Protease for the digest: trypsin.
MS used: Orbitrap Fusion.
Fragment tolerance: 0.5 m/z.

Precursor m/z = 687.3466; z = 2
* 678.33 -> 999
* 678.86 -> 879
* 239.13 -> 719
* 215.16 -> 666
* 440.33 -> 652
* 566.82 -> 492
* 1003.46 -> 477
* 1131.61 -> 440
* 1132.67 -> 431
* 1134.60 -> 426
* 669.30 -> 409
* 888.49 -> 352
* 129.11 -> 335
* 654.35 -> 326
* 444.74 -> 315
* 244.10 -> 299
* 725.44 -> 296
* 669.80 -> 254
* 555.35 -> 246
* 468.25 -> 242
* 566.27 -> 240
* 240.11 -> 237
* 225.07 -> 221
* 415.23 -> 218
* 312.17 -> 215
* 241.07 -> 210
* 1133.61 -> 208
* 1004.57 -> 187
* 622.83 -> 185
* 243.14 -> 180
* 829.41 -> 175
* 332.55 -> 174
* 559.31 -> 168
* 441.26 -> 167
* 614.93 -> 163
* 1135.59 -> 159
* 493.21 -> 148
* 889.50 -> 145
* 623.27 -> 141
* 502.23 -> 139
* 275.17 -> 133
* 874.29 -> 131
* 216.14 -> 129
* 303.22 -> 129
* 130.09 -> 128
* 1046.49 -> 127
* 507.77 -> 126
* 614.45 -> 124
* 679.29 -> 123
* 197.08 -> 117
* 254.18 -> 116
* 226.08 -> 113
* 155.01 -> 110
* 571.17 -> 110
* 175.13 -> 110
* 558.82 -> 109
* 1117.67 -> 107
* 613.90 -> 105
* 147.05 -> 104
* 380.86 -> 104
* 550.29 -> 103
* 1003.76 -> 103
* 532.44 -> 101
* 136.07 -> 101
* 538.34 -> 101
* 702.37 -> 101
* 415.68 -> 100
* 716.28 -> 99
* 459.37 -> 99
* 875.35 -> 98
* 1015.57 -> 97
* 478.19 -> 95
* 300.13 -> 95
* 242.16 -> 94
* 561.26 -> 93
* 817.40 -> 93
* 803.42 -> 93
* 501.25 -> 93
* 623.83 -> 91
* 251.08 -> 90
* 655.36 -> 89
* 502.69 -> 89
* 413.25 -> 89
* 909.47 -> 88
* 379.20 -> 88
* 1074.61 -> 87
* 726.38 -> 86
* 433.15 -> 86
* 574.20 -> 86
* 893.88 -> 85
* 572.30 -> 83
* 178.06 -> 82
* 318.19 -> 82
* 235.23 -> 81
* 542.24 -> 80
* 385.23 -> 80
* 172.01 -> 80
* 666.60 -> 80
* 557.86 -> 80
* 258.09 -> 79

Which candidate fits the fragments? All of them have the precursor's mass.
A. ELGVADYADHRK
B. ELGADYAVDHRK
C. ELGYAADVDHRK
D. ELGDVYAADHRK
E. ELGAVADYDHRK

The peptide is ELGADYAVDHRK (B). For the b and y ions, the match counts are 11 for A, 17 for B, 13 for C, 12 for D and 13 for E.

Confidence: 0.99
Peak assignments: y1-H2O at 129.11; imm(Y) at 136.07; y1 at 147.05; a2 at 215.16; b2-H2O at 225.07; b2 at 243.14; b3 at 300.13; y2 at 303.22; y3 at 440.33; y3 M+1 at 441.26; y7++ at 444.74; b5-H2O at 468.25; y4 at 555.35; y10++ at 566.27; y11++ at 622.83; y5 at 654.35; y5 M+1 at 655.36; parent-H2O++ at 678.33; b7-H2O at 702.37; y6 at 725.44; y6 M+1 at 726.38; y7 at 888.49; y7 M+1 at 889.50; y8 at 1003.46; y9 at 1074.61; y10 at 1131.61